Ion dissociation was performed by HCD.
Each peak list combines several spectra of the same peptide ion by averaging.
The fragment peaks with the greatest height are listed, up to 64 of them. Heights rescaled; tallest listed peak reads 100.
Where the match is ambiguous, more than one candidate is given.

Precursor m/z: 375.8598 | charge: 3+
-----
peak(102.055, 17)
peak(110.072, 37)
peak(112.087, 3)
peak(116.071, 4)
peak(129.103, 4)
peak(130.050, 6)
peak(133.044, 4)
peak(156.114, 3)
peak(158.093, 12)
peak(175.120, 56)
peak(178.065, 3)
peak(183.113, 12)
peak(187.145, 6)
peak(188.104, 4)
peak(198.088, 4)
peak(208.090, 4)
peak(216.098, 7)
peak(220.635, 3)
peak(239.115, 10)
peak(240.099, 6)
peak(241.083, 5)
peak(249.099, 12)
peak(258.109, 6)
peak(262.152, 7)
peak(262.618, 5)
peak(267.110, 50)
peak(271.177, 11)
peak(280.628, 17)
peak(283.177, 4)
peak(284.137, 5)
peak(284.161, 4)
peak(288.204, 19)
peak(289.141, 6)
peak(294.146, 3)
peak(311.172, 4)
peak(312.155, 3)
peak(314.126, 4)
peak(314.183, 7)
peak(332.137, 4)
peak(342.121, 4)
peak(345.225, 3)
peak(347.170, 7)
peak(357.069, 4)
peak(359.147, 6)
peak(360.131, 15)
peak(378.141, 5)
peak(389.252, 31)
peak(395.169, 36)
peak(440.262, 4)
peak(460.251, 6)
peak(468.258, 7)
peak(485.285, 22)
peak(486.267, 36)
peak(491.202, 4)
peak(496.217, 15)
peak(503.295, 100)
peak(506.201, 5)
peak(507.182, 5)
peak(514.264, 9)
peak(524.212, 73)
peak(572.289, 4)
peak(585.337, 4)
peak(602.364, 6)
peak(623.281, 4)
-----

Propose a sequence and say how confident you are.
#1 HEQEVNTLR: 0.99

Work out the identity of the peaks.
175.12  y1 +R
288.20  y2 +L
389.25  y3 +T
503.30  y4 +N
602.36  y5 +V
267.11  b2 +HE
395.17  b3 +Q
198.09  b3++
524.21  b4 +E
623.28  b5 +V
158.09  y1-NH3
271.18  y2-NH3
485.29  y4-H2O
486.27  y4-NH3
585.34  y5-NH3
249.10  b2-H2O
378.14  b3-NH3
506.20  b4-H2O
507.18  b4-NH3
239.12  a2
496.22  a4
188.10  internal-NT-CO
216.10  internal-NT
240.10  internal-EQ-H2O
258.11  internal-EQ
102.06  imm. E
110.07  imm. H
112.09  imm. R-NH3

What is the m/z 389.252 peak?
At m/z 389.252: y3, corresponding to the last 3 residues (TLR), charge 1+.

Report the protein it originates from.
Keratin, type I cuticular Ha1 (KRT31, Q15323), residues 194 to 202; number of other genes with the same peptide: 2.

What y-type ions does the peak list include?
y1, y2, y3, y4 and y5.

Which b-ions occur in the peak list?
b2, b3, b4 and b5.